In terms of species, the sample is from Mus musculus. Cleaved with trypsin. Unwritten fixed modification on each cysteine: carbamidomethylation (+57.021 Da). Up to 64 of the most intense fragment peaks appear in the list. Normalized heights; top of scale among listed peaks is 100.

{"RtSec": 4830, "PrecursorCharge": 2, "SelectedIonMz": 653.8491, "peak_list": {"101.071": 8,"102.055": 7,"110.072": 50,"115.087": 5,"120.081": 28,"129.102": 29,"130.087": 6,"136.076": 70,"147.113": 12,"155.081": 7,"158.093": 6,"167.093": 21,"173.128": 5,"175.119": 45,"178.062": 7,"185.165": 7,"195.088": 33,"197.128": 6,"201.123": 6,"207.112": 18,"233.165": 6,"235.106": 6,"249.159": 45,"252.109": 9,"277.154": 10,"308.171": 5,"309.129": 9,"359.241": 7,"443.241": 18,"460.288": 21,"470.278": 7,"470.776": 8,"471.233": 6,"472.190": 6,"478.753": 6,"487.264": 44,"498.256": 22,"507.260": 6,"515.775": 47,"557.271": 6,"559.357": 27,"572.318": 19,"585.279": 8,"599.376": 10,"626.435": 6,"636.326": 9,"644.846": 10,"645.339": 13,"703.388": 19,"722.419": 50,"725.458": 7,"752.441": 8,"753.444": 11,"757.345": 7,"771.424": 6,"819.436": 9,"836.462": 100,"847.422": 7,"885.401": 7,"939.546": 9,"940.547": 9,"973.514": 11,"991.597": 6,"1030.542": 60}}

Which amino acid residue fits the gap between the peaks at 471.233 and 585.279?
Taking the difference yields 114.046, in agreement with asparagine (N), residue mass 114.043.

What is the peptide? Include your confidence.
YLGHNYVTAIR (0.99)

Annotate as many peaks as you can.
110.072 (imm(H)) | 136.076 (imm(Y)) | 158.093 (y1-NH3+) | 167.093 (int. GH-CO) | 173.128 (int. VT-CO) | 175.119 (y1+) | 195.088 (int. GH) | 201.123 (int. VT) | 249.159 (a2+) | 252.109 (int. HN) | 277.154 (b2+) | 308.171 (int. LGH) | 309.129 (int. GHN) | 359.241 (y3+) | 443.241 (a4+) | 460.288 (y4+) | 471.233 (b4+) | 478.753 (y8-NH3++) | 487.264 (y8++) | 507.260 (y9-NH3++) | 515.775 (y9++) | 559.357 (y5+) | 572.318 (y10++) | 585.279 (b5+) | 644.846 (prec-H2O++) | 645.339 (prec-NH3++) | 722.419 (y6+) | 819.436 (y7-NH3+) | 836.462 (y7+) | 973.514 (y8+) | 1030.542 (y9+)

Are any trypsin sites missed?
No missed sites.